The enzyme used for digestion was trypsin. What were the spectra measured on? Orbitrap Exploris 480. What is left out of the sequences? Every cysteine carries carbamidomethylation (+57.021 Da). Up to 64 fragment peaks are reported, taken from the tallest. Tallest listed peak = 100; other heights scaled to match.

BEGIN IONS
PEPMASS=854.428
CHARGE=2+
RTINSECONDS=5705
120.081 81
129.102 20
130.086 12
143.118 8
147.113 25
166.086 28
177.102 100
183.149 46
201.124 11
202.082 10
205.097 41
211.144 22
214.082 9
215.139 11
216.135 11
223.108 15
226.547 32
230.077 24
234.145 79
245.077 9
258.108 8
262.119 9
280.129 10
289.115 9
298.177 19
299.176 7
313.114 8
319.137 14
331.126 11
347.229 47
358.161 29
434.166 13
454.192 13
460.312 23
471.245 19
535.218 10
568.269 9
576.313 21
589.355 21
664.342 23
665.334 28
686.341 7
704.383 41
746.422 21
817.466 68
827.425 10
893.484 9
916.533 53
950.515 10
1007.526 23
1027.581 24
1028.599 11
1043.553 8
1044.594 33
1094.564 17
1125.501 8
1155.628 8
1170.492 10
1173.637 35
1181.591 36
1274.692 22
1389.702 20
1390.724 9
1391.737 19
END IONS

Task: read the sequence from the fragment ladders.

The precursor ion (m/z 854.428, charge 2+) has a neutral mass of 1706.841 Da.

The y ions, taken from the C-terminus, build up from water plus a proton (19.018):
y1 147.113: +128.095 = K
y2 234.145: +87.032 = S
y3 347.229: +113.084 = L/I
y4 460.312: +113.083 = L/I
y5 589.355: +129.043 = E
y6 704.383: +115.028 = D
y7 817.466: +113.083 = L/I
y8 916.533: +99.067 = V
y9 1044.594: +128.061 = Q
y10 1173.637: +129.043 = E
y11 1274.692: +101.055 = T
y12 1389.702: +115.010 = D
Delta (MH+ - last y): 318.15 = an unresolved gap

With a proton (1.007) as the starting point, the b ladder from the N-terminus reads:
b2 205.097: +204.090 = a gap that may be F + G (this step gives no order)
b3 319.137: +114.040 = N
b4 434.166: +115.029 = D
b5 535.218: +101.052 = T

The steps fix {204.090}NDTEQVLDELLSK, where a mass stands for residues that they leave open. L stands for leucine or isoleucine, which have the same mass.

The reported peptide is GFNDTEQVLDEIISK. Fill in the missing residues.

204.090: GF, 204.090 by calculation
Total: 1706.836 Da calculated, 1706.841 Da from the precursor.

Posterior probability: 99%
Fragment assignments:
| m/z | ion |
|---|---|
| 177.10 | a(2) |
| 120.08 | Imm-F |
| 234.15 | y(2) |
| 817.47 | y(7) |
| 916.53 | y(8) |
| 347.23 | y(3) |
| 704.38 | y(6) |
| 205.10 | b(2) |
| 1173.64 | y(10) |
| 1044.59 | y(9) |
| 358.16 | LDE internal |
| 147.11 | y(1) |
| 230.08 | ND internal |
| 460.31 | y(4) |
| 1274.69 | y(11) |
| 589.36 | y(5) |
| 1389.70 | y(12) |
| 129.10 | y(1)-H2O |
| 471.25 | LDEI internal |
| 319.14 | b(3) |
| 434.17 | b(4) |
| 130.09 | y(1)-NH3 |
| 331.13 | NDT internal |
| 201.12 | IS internal |
| 216.14 | y(2)-H2O |
| 535.22 | b(5) |
| 202.08 | ND-CO internal |
| 262.12 | FN internal |
| 245.08 | DE internal |
| 313.11 | NDT-H2O internal |
| 258.11 | EQ internal |
| 1155.63 | y(10)-H2O |